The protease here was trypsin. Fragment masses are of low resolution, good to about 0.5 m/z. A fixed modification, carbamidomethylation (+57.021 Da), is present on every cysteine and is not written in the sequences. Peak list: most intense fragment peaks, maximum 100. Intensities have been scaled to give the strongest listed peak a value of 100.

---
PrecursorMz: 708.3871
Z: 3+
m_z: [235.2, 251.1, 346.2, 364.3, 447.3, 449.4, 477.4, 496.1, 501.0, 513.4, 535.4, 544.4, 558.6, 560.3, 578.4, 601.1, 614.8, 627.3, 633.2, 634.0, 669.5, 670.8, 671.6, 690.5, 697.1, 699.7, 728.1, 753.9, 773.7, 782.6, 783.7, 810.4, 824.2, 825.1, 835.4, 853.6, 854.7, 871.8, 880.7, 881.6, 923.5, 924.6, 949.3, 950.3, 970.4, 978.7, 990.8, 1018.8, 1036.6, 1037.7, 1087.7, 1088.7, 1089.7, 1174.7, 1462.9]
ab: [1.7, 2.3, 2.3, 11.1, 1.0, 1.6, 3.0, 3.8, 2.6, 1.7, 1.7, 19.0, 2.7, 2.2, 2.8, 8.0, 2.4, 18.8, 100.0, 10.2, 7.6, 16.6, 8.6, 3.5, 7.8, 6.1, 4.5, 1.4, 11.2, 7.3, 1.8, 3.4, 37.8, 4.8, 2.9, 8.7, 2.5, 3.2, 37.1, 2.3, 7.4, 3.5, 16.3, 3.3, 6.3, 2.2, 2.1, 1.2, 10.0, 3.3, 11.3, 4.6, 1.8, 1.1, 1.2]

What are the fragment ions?
513.4 [y4] | 669.5 [y6 +GV] | 782.6 [y7 +I] | 853.6 [y8 +A] | 496.1 [y9²⁺ +H] | 1087.7 [y10 +P] | 544.4 [y10²⁺] | 601.1 [y11²⁺ +I] | 773.7 [y14²⁺ +SEE] | 824.2 [y15²⁺ +T] | 880.7 [y16²⁺ +L] | 949.3 [y17²⁺ +H] | 633.2 [y17³⁺] | 670.8 [y18³⁺ +L] | 364.3 [b3 +ILH] | 477.4 [b4 +L] | 578.4 [b5 +T] | 923.5 [b8 +SEE] | 1036.6 [b9 +I] | 671.6 [b12²⁺ +PHA] | 728.1 [b13²⁺ +I] | 970.4 [b18²⁺] | 783.7 [y7 iso1] | 854.7 [y8 iso1] | 924.6 [b8 iso1] | 1037.7 [b9 iso1] | 1088.7 [y10 iso1]

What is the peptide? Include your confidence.
ILHLTSEEIPHAIGVNVDR(+10)
How sure: 0.99
Other contenders: none close

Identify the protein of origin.
GTPase Era (era, A6QHB0), residues 199 to 217.

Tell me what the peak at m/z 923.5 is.
m/z 923.5 is labelled b8, which refers to the first 8 residues (ILHLTSEE), charge 1+.

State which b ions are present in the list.
b3, b4, b5, b8, b9, b12, b13 and b18.

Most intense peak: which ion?
At m/z 633.2 the ion is y17³⁺, which denotes the last 17 residues (HLTSEEIPHAIGVNVDR), charge 3+.